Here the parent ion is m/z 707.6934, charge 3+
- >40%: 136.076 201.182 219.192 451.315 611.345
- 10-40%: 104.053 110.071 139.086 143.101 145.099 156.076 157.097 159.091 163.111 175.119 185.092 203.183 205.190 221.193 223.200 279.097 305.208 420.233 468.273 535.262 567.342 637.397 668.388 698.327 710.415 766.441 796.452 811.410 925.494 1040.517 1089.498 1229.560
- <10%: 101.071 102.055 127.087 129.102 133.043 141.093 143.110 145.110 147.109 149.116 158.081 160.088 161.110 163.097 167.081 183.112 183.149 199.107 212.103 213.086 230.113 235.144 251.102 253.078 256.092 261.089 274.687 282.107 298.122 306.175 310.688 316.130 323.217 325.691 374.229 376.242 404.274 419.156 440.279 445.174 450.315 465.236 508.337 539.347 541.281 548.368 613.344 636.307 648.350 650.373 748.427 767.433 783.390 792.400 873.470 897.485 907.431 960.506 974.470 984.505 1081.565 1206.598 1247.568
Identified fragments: 451.315 [y1 +K(itraq8)], 637.397 [y2 +W], 766.441 [y3 +E], 897.485 [y4 +M], 984.505 [y5 +S], 1081.565 [y6 +P], 541.281 [y6(2+)], 468.273 [b1 +(itraq8)-Y], 567.342 [b2 +V], 668.388 [b3 +T], 796.452 [b4 +Q], 925.494 [b5 +E], 1040.517 [b6 +D], 310.688 [y2-NH3(2+)], 748.427 [y3-H2O], 650.373 [b3-H2O], 1206.598 [b8-H2O], 440.279 [a1], 539.347 [a2], 298.122 [PSM-H2O internal], 316.130 [PSM internal], 445.174 [PSME internal], 101.071 [imm Q], 102.055 [imm E], 104.053 [imm M], 136.076 [imm Y], 159.091 [imm W]
Candidate peptides:
#1 (itraq8)-YVTQEDPSMEWK(itraq8) (firm, 99%)
Bonds covered: 11 of 11; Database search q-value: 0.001; Species: Penaeus vannamei; Precursor neutral mass: 2120.058 Da; Order not shown by the fragments: none

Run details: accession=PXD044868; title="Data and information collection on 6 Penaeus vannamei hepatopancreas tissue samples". Species: Penaeus vannamei. Sample details: material: hepatopancreas; treatment: white spot syndrome virus infection; time: 12 h post infection. Protease used: trypsin. What were the spectra measured on? Q Exactive HF.